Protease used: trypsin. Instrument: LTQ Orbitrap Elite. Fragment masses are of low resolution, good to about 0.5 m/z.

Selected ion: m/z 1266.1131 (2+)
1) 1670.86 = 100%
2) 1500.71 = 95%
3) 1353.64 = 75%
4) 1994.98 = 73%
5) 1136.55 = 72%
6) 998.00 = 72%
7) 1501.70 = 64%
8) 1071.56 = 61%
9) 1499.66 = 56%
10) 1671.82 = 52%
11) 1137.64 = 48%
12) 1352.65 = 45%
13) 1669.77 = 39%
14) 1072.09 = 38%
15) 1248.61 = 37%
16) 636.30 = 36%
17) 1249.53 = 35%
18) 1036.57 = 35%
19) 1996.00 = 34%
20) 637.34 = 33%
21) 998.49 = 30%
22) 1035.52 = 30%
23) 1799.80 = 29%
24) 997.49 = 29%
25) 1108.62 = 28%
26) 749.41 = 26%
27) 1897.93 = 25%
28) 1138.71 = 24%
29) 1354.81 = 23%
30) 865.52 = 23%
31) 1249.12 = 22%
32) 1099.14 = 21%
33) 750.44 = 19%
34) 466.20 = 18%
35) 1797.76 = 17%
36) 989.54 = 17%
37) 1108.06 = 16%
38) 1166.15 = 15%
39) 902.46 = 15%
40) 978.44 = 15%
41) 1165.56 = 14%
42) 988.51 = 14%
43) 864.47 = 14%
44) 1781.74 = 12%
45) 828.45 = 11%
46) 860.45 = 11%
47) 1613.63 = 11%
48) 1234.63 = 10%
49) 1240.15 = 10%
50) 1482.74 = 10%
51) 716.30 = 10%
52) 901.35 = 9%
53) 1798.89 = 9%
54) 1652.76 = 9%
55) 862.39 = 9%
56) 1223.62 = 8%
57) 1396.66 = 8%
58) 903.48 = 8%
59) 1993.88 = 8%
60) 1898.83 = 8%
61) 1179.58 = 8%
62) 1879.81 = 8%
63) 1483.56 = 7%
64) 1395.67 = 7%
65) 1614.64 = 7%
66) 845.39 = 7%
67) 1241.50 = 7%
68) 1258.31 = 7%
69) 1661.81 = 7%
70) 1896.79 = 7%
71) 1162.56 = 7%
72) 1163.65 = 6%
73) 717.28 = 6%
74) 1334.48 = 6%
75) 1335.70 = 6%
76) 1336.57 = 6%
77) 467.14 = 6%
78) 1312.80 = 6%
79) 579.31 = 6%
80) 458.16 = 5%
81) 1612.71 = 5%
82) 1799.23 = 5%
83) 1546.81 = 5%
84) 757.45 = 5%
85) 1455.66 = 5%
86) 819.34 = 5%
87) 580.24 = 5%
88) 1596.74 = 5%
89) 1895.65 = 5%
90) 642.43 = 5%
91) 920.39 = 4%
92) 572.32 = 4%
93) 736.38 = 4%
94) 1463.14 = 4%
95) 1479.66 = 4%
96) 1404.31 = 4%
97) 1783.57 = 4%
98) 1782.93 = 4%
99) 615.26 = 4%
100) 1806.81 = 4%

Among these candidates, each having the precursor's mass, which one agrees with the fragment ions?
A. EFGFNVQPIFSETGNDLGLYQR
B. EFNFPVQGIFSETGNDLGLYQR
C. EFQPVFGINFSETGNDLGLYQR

Answer: B

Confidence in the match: very strong
Annotation: 1136.55 y10, 998.00 y18^2, 1499.66 y13, 1137.64 y10 isotope, 1352.65 y12, 1669.77 y15, 1248.61 b11-H2O, 636.30 y5, 1035.52 y9, 749.41 y6, 466.20 y3, 1797.76 y16, 902.46 b8-NH3, 978.44 y8, 988.51 y18-H2O^2, 864.47 y7, 1482.74 y13-NH3, 716.30 b6-H2O, 901.35 b8-H2O, 1798.89 y16 isotope, 1652.76 y15-NH3, 862.39 b7, 903.48 b8-NH3 isotope, 1993.88 y18, 1179.58 b10, 1879.81 y17-NH3, 1483.56 y13-NH3 isotope, 1395.67 b12, 845.39 b7-NH3, 1896.79 y17, 1162.56 b10-NH3, 467.14 y3 isotope, 579.31 y4, 1612.71 y14, 1479.66 b13-NH3